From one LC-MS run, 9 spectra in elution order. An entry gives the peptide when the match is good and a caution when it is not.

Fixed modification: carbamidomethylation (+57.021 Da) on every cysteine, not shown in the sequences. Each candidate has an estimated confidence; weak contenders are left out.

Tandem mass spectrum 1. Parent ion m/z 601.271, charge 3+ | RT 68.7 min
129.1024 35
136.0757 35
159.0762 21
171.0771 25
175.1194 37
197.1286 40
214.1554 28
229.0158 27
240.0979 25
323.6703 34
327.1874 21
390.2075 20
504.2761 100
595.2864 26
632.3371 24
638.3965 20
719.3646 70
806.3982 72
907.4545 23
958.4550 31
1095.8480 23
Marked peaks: 175.1194 = y(1) +R; 504.2761 = y(4) +SLE; 632.3371 = y(5) +Q; 719.3646 = y(6) +S; 806.3982 = y(7) +S; 907.4545 = y(8) +T; 214.1554 = a(2)
ID: QLNTSS[+79.9663]PSTSSQSLER 0.60; alternatively QLNTS[+79.9663]SPSTSSQSLER 0.15; alternatively QLNT[+79.9663]SSPSTSSQSLER 0.05; alternatively QLNTSSPS[+79.9663]TSSQSLER 0.05
Source protein: Lethal giant larvae homologue 2 domain-containing protein (tom-1, A0A0K3ATN9); Protein positions: 845-860; Taxon: Caenorhabditis elegans; Observed mass: 1800.791 Da

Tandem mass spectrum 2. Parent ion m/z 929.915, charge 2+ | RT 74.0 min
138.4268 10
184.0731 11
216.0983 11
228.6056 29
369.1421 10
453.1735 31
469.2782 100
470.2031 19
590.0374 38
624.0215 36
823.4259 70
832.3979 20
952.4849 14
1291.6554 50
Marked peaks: 469.2782 = y(4); 823.4259 = y(8); 952.4849 = y(9) +E; 1291.6554 = y(12) +PEL; 470.2031 = b(5)-H3PO4
ID: SANNT[+79.9663]PELEPGAEPPQK 0.65; alternatively S[+79.9663]ANNTPELEPGAEPPQK 0.25
Source protein: Intersectin-1 (itsn-1, A0A0K3AS36); Protein positions: 268-284; Taxon: Caenorhabditis elegans; Observed mass: 1857.815 Da

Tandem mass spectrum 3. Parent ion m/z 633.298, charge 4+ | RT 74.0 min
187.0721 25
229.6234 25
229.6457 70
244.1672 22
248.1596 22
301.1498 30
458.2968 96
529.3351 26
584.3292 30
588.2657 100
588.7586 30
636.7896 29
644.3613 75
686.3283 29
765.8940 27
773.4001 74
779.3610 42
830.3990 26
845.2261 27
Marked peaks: 248.1596 = y(2) +TK; 458.2968 = y(4) +PL; 529.3351 = y(5) +A; 644.3613 = y(6) +D; 773.4001 = y(7) +E; 588.2657 = b(10)++; 636.7896 = b(11)++ +P; 686.3283 = b(12)++ +V; 779.3610 = b(14)++ +AD; 765.8940 = b(15)-H3PO4++; 830.3990 = b(16)-H3PO4++; 187.0721 = int(AD)
ID: KRVSS[+79.9663]AHEEAPVADAEEDAPLTK 0.45; alternatively KRVS[+79.9663]SAHEEAPVADAEEDAPLTK 0.45
Source protein: Uncharacterized protein T28D9.1 (T28D9.1, Q10020); Protein positions: 85-107; Taxon: Caenorhabditis elegans; Observed mass: 2529.163 Da

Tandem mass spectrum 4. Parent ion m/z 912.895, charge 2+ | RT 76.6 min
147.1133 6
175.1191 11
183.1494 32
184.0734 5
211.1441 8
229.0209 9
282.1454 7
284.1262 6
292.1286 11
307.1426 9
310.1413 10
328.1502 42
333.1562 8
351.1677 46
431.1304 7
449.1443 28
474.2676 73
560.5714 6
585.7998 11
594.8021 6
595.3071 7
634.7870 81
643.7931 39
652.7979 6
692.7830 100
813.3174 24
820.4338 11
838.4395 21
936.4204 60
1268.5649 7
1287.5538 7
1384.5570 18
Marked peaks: 175.1191 = y(1) +R; 474.2676 = y(4) +PTT; 936.4204 = y(8); 1384.5570 = y(12); 692.7830 = y(12)++; 328.1502 = b(3) +[+42.0106]-STP; 838.4395 = y(8)-H3PO4; 643.7931 = y(12)-H3PO4++; 310.1413 = b(3)-H2O; 183.1494 = int(PI-CO); 211.1441 = int(PI); 282.1454 = int(PPS); 449.1443 = int(PPSS[+79.9663])
ID: [+42.0106]-STPIPPSS[+79.9663]PPST[+79.9663]PTTR 0.55; alternatively [+42.0106]-STPIPPSS[+79.9663]PPS[+79.9663]TPTTR 0.20; alternatively [+42.0106]-STPIPPS[+79.9663]SPPST[+79.9663]PTTR 0.10
Source protein: GSKIP domain-containing protein (C06A12.3, Q9XU41); Protein positions: 2-17; Taxon: Caenorhabditis elegans; Observed mass: 1823.775 Da

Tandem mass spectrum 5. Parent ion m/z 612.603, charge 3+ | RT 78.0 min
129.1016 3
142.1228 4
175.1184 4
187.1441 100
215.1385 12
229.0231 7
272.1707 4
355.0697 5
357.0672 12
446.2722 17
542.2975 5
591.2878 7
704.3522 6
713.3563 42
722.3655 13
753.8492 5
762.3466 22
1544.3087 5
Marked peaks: 175.1184 = y(1) +R; 446.2722 = y(4) +GIT; 591.2878 = y(10)++; 215.1385 = b(2) +TI; 542.2975 = y(10)-H3PO4++; 762.3466 = y(14)-H3PO4++; 187.1441 = a(2)
ID: TISGES[+79.9663]PRSS[+79.9663]IDGITR 0.40; alternatively TISGES[+79.9663]PRS[+79.9663]SIDGITR 0.35; alternatively TIS[+79.9663]GESPRSS[+79.9663]IDGITR 0.10; alternatively TIS[+79.9663]GESPRS[+79.9663]SIDGITR 0.05
Source protein: t-SNARE coiled-coil homology domain-containing protein (CELE_D1014.4, Q18922); Protein positions: 124-139; Taxon: Caenorhabditis elegans; Observed mass: 1834.787 Da

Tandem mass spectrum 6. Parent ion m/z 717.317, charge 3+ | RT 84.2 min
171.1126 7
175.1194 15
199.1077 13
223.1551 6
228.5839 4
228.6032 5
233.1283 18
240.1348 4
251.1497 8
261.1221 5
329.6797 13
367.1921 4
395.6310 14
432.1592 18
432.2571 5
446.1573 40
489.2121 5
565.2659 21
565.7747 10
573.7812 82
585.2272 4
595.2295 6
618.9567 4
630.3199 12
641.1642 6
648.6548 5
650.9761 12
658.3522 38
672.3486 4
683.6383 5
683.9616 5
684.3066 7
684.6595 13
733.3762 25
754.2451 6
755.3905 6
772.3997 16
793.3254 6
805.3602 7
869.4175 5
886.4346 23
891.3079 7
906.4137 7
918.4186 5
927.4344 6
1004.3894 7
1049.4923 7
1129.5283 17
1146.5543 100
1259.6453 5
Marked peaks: 175.1194 = y(1) +R; 432.2571 = y(3) +KE; 658.3522 = y(5) +PE; 329.6797 = y(5)++; 772.3997 = y(6) +N; 886.4346 = y(7) +N; 1049.4923 = y(8) +Y; 1146.5543 = y(9) +P; 573.7812 = y(9)++; 1259.6453 = y(10) +I; 630.3199 = y(10)++; 755.3905 = y(12)++ +IH; 683.6383 = y(16)+++; 199.1077 = b(2) +TP; 641.1642 = b(5) +CS[+79.9663]D; 754.2451 = b(6) +I; 891.3079 = b(7) +H; 446.1573 = b(7)++; 1004.3894 = b(8) +I; 869.4175 = y(7)-NH3; 1129.5283 = y(9)-NH3; 565.2659 = y(9)-NH3++; 927.4344 = y(15)-H3PO4++; 793.3254 = b(7)-H3PO4; 906.4137 = b(8)-H3PO4; 171.1126 = a(2); 684.6595 = p-H3PO4+++; 223.1551 = int(IH-CO); 233.1283 = int(PY-CO); 251.1497 = int(IH); 261.1221 = int(PY); 489.2121 = int(PYNN)
ID: TPCS[+79.9663]DIHIPYNNPEKER 0.95
Theoretical neutral mass: 2148.9300 Da; Matched intensity: 79%; Bond coverage: 12 of 16; Source protein: Calcineurin-interacting protein 2 (cnp-2, Q9U2D6); Protein positions: 576-592; Taxon: Caenorhabditis elegans; Observed mass: 2148.929 Da

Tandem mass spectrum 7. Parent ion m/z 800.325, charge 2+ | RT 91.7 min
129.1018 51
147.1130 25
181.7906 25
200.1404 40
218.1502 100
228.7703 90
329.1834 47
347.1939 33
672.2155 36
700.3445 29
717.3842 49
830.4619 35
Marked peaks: 147.1130 = y(1) +K; 218.1502 = y(2) +A; 347.1939 = y(3) +E; 717.3842 = y(6) +QEI; 830.4619 = y(7) +I; 129.1018 = y(1)-H2O; 200.1404 = y(2)-H2O; 329.1834 = y(3)-H2O; 672.2155 = b(6)-H3PO4
ID: [+42.0106]-SNS[+79.9663]DDEIQEIEAK 0.70; alternatively [+42.0106]-S[+79.9663]NSDDEIQEIEAK 0.20
Source protein: 5'-tyrosyl-DNA phosphodiesterase (tdpt-1, Q9XWG3); Protein positions: 2-14; Taxon: Caenorhabditis elegans; Observed mass: 1598.635 Da

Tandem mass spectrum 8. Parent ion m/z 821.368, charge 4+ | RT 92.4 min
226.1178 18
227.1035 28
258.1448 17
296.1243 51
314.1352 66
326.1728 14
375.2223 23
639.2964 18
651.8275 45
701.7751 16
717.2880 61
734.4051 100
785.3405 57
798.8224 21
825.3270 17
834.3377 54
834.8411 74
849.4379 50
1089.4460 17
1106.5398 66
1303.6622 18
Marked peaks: 375.2223 = y(3) +VEK; 734.4051 = y(6) +PYV; 849.4379 = y(7) +D; 1106.5398 = y(9) +EQ; 651.8275 = y(11)++ +PV; 1089.4460 = b(9); 717.2880 = b(12)++ +SEQ; 798.8224 = b(13)++ +Y; 834.3377 = b(14)++ +A; 258.1448 = y(2)-H2O; 785.3405 = b(14)-H3PO4++; 825.3270 = b(14)-H2O++; 227.1035 = int(PE); 296.1243 = int(PSE-H2O); 314.1352 = int(PSE); 326.1728 = int(PVE); 639.2964 = int(PESPVE); 834.8411 = b(14)++ iso1
ID: SRS[+79.9663]PSEHDISEQYAPESPVEQDPYVVEK 0.60; alternatively SRSPS[+79.9663]EHDISEQYAPESPVEQDPYVVEK 0.20; alternatively SRSPSEHDIS[+79.9663]EQYAPESPVEQDPYVVEK 0.10
Source protein: AO13 ankyrin (unc-44, Q17343); Protein positions: 4546-4573; Taxon: Caenorhabditis elegans; Observed mass: 3281.443 Da

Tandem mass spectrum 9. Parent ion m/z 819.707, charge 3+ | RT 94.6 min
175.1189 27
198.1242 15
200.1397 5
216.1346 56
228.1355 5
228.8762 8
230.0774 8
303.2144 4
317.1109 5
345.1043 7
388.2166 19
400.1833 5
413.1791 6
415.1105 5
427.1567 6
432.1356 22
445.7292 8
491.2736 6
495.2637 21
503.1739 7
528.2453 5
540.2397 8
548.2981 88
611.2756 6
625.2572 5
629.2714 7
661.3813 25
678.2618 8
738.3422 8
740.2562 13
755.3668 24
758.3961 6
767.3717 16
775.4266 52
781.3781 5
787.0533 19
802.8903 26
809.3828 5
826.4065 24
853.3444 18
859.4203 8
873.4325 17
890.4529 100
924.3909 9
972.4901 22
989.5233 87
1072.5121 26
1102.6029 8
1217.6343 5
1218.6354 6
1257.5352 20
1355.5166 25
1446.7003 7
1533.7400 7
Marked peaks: 175.1189 = y(1) +R; 303.2144 = y(2) +K; 491.2736 = y(4) +GM; 548.2981 = y(5) +G; 661.3813 = y(6) +L; 775.4266 = y(7) +N; 388.2166 = y(7)++; 890.4529 = y(8) +D; 445.7292 = y(8)++; 989.5233 = y(9) +V; 495.2637 = y(9)++; 1102.6029 = y(10) +I; 1217.6343 = y(11) +D; 1446.7003 = y(13) +ND; 1533.7400 = y(14) +S; 767.3717 = y(14)++; 802.8903 = y(15)++ +A; 216.1346 = b(2) +SK; 740.2562 = b(6); 853.3444 = b(7) +L; 924.3909 = b(8) +A; 1355.5166 = b(12); 678.2618 = b(12)++; 758.3961 = y(7)-NH3; 873.4325 = y(8)-NH3; 972.4901 = y(9)-NH3; 1072.5121 = y(20)-H3PO4++; 198.1242 = b(2)-H2O; 400.1833 = b(4)-H3PO4; 528.2453 = b(5)-H3PO4; 755.3668 = b(7)-H3PO4; 826.4065 = b(8)-H3PO4; 1257.5352 = b(12)-H3PO4; 629.2714 = b(12)-H3PO4++; 787.0533 = p-H3PO4+++; 200.1397 = int(NL-CO); 228.1355 = int(NL); 230.0774 = int(ND); 317.1109 = int(SND); 345.1043 = int(NDD); 432.1356 = int(SNDD); 1218.6354 = y(11) iso1
ID: SKS[+79.9663]DQNLASNDDIVDNLGGMKR 0.98
Theoretical neutral mass: 2456.1003 Da; Matched intensity: 92%; Bond coverage: 15 of 21; Source protein: Kinesin-like protein unc-104 (unc-104, P23678); Protein positions: 1414-1435; Taxon: Caenorhabditis elegans; Observed mass: 2456.099 Da

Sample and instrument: Source organism: Caenorhabditis elegans. Digestion: trypsin. Acquired on Q Exactive HF with HCD.